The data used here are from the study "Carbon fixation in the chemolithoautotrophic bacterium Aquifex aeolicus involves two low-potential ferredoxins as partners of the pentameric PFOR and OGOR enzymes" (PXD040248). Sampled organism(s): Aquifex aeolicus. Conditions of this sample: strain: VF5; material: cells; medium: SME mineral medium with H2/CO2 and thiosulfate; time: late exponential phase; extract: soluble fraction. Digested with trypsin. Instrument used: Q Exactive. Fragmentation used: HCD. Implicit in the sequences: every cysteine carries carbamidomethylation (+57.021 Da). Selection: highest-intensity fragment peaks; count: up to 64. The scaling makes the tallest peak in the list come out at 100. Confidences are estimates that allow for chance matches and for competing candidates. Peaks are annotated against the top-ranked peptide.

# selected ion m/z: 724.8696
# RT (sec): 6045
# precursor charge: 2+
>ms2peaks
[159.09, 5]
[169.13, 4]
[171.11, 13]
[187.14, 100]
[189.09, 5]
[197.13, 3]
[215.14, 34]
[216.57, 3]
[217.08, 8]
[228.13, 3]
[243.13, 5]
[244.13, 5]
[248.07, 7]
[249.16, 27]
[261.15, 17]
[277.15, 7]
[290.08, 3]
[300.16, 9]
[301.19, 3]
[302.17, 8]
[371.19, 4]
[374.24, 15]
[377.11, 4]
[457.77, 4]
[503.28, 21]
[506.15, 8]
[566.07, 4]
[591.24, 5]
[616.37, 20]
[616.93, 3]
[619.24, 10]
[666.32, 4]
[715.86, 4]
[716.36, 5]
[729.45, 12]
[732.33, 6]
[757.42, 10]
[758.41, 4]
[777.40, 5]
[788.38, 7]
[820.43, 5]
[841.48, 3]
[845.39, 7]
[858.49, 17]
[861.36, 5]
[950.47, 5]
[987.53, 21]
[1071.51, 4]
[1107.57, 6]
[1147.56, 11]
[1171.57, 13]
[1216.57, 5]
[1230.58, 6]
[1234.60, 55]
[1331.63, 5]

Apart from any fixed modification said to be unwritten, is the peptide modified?
No modification to report.

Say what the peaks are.
261.15 y2, 374.24 y3, 503.28 y4, 616.37 y5, 729.45 y6, 858.49 y7, 987.53 y8, 1147.56 y9, 1234.60 y10, 215.14 b2, 302.17 b3, 591.24 b5, 244.13 y2-NH3, 197.13 b2-H2O, 187.14 a2, 715.86 precursor-H2O^2, 228.13 internal-IN, 243.13 internal-EI, 248.07 internal-SC, 290.08 internal-CE, 377.11 internal-SCE, 716.36 precursor-H2O^2 iso1

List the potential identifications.
TLSCEEILEINK
Reliability: 99%

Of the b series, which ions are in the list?
b2, b3 and b5.

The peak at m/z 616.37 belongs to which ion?
m/z 616.37, ion y5, the last 5 residues (LEINK), charge 1+.

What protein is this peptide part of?
Farnesyl diphosphate synthase (ispA, O66952), residues 128 to 139.